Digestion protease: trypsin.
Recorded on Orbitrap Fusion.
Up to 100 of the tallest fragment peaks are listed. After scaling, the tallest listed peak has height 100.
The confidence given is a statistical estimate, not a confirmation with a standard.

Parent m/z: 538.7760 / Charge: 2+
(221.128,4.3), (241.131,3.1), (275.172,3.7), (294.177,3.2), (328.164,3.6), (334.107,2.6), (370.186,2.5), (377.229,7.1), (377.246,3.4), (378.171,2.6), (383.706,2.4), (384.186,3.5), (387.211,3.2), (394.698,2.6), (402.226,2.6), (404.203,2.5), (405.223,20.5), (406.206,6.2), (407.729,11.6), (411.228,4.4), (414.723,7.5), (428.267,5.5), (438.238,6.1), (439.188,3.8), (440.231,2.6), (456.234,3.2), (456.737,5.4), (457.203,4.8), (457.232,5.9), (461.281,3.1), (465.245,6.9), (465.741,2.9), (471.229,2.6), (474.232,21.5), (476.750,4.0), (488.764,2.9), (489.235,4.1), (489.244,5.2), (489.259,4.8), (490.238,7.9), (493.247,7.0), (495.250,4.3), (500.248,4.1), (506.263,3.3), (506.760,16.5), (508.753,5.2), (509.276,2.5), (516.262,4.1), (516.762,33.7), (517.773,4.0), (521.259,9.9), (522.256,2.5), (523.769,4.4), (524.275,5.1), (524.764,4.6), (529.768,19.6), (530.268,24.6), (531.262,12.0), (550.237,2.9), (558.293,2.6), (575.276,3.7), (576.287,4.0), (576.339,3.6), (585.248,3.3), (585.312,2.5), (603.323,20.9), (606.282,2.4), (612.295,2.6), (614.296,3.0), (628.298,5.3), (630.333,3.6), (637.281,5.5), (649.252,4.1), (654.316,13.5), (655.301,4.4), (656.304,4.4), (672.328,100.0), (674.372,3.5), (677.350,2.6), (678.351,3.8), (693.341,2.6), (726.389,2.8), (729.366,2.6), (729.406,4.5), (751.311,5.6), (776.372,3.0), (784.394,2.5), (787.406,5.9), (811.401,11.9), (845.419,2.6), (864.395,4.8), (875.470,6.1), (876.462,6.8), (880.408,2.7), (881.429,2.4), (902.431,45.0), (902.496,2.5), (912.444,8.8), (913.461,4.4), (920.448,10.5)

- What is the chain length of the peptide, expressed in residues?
  Its length is 9 residues.

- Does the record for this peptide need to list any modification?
  No, none to report.

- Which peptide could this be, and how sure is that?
  FTRPTPSDR
Estimated probability: 99%

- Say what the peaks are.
  * 221.128 = a2
* 377.229 = a3
* 387.211 = b3-H2O
* 405.223 = b3
* 406.206 = y7-NH3^2+
* 414.723 = y7^2+
* 456.234 = y8-H2O^2+
* 457.203 = y4-NH3
* 465.245 = y8^2+
* 474.232 = y4
* 529.768 = parent-H2O^2+
* 530.268 = parent-NH3^2+
* 575.276 = y5
* 585.312 = b5-H2O
* 603.323 = b5
* 654.316 = y6-H2O
* 655.301 = y6-NH3
* 672.328 = y6
* 787.406 = b7
* 811.401 = y7-NH3
* 902.431 = b8
* 912.444 = y8-NH3

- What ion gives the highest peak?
  m/z 672.328 = y6; the last 6 residues (PTPSDR), charge 1+.

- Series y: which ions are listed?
  y4, y5, y6, y7 and y8.